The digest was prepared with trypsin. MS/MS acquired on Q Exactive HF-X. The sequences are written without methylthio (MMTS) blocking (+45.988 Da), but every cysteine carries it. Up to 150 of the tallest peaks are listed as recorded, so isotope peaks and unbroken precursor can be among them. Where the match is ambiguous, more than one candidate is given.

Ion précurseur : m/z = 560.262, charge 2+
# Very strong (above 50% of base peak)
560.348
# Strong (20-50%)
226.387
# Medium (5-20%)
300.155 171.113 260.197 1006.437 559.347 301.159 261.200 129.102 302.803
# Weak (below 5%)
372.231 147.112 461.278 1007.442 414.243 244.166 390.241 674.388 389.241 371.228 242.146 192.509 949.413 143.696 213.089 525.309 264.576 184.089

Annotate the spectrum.
y1+ +K = 147.112; y2+ +P = 244.166; y8+ = 949.413; y9+ +G = 1006.437; b2+ +IG = 171.113; y1-H2O+ = 129.102; y9+ 13C = 1007.442

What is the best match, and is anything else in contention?
- IGACELNEPK (prob. 99%)

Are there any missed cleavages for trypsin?
There are none.

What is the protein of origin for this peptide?
ATP-dependent RNA helicase DHX29 (DHX29, Q7Z478), residues 1056 to 1065.

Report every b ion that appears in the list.
b2.